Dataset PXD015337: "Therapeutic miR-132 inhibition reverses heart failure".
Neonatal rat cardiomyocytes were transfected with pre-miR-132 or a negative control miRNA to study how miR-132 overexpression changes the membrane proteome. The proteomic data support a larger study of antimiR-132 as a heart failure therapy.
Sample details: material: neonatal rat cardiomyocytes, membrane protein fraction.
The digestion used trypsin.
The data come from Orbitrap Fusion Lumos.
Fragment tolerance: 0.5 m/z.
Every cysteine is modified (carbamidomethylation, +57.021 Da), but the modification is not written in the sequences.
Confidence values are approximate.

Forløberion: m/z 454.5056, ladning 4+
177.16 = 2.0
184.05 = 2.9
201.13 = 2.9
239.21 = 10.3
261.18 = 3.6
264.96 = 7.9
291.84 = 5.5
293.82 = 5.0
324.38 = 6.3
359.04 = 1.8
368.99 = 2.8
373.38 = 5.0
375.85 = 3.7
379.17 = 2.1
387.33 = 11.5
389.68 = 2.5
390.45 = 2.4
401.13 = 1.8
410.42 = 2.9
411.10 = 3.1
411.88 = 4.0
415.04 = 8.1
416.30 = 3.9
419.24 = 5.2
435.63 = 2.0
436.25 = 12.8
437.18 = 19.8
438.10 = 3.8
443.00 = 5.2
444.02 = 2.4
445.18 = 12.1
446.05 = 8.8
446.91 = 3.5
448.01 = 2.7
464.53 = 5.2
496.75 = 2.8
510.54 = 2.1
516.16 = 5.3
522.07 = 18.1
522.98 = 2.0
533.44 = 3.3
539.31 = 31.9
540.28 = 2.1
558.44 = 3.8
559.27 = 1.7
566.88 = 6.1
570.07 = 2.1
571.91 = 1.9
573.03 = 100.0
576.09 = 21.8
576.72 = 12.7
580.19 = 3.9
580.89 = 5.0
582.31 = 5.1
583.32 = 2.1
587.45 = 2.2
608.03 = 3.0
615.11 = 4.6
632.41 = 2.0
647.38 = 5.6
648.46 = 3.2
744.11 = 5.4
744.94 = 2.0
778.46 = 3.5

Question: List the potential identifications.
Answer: VTKEEWDVIEGLIRK (99%)

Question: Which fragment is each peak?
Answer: 201.13 -> b2, 387.33 -> b6++, 415.04 -> y7++, 416.30 -> y3, 445.18 -> b7++, 522.07 -> y9++, 539.31 -> y13+++, 573.03 -> y14+++

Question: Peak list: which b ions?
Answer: b2, b6 and b7.

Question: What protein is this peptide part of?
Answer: 2,4-dienoyl-CoA reductase [(3E)-enoyl-CoA-producing], mitochondrial (Decr1, Q64591), residues 317 to 331.

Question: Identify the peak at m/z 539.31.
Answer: Ion y13+++ is the peak at m/z 539.31: the last 13 residues (KEEWDVIEGLIRK), charge 3+.

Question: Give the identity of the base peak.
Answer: The ion y14+++ gives the peak at m/z 573.03; it corresponds to the last 14 residues (TKEEWDVIEGLIRK), charge 3+.